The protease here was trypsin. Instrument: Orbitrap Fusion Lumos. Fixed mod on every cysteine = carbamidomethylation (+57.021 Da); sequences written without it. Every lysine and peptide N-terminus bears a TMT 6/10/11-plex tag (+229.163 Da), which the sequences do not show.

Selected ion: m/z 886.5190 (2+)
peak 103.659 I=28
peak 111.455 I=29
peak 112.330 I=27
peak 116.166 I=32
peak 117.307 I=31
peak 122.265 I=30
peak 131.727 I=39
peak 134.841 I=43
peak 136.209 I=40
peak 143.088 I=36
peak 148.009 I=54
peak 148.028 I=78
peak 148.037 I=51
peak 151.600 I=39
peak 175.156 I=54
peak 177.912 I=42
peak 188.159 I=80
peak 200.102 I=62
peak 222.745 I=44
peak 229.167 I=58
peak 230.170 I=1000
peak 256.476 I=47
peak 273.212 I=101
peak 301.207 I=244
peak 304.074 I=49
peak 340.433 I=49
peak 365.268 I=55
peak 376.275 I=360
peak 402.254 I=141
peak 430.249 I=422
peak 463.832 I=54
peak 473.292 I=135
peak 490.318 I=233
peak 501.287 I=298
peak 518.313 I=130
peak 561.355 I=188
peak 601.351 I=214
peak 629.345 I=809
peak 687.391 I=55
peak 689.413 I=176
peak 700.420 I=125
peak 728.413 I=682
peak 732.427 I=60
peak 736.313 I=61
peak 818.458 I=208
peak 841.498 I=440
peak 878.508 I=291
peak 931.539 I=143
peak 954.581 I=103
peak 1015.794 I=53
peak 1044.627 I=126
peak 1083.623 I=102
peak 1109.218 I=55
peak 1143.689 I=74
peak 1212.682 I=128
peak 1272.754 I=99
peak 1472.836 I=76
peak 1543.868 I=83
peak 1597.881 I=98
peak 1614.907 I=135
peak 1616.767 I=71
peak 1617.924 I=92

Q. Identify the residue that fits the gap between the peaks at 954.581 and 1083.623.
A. The observed gap, 129.042, agrees with the residue mass of glutamate (E), 129.043.

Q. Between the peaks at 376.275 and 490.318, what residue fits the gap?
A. Gap of 114.043 observed, consistent with residue mass 114.043 for asparagine (N).

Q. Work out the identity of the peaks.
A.
y1 +K 376.28
y2 +N 490.32
y3 +A 561.36
y4 +Q 689.41
y5 +E 818.46
y6 +I 931.54
y7 +I 1044.63
y8 +V 1143.69
b1 +A 301.21
b2 +E 430.25
b3 +A 501.29
b4 +Q 629.35
b5 +V 728.41
b6 +I 841.50
b7 +I 954.58
b8 +E 1083.62
a1 273.21
a2 402.25
a3 473.29
a4 601.35
a5 700.42
internal-AQ 200.10
intact tag 230.17

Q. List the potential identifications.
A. AEAQVIIEQANK, 99%